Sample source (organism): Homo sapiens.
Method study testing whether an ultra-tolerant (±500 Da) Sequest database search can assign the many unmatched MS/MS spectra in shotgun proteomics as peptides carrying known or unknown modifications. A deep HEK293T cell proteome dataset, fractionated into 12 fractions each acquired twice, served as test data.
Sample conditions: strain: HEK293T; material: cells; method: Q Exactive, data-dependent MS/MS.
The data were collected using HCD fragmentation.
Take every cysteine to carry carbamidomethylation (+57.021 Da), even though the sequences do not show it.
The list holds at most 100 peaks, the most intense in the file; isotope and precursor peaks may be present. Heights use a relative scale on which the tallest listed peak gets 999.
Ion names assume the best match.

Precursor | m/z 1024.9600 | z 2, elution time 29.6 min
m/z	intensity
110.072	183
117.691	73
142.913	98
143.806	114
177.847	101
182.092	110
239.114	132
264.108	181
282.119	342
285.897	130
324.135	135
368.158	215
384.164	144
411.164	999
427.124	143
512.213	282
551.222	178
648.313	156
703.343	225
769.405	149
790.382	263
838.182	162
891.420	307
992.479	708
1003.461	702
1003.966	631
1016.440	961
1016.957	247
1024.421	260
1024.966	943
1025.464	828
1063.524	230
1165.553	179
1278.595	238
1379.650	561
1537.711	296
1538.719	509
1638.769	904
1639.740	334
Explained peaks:
| m/z | ion |
|---|---|
| 703.343 | y7 |
| 790.382 | y8 |
| 891.420 | y9 |
| 992.479 | y10 |
| 1063.524 | y11 |
| 1278.595 | y13 |
| 1379.650 | y14 |
| 1537.711 | y16 |
| 1638.769 | y17 |
| 282.119 | b2 |
| 411.164 | b3 |
| 512.213 | b4 |
| 264.108 | b2-H2O |
| 551.222 | b5-H2O |
| 1016.440 | precursor-NH3²⁺ |
| 1024.966 | precursor²⁺ |
| 368.158 | HET internal |
| 110.072 | imm. H |
| 1025.464 | precursor²⁺ 13C |
| 1538.719 | y16 13C |
Candidate sequences:
1. (+43.01)-THETGTTNTATTSNAGSAQR (probable, 90%)
Monoisotopic mass: 2047.9155 Da
Intensity explained: 70%
Protein: Host cell factor 1 (HCFC1, P51610)
Position in protein: 1296-1315
Taxon: Homo sapiens
Measured neutral mass: 2047.905 Da
Residues the ladder does not order: T1-H2, G5-T6, N8-T9, N14-R20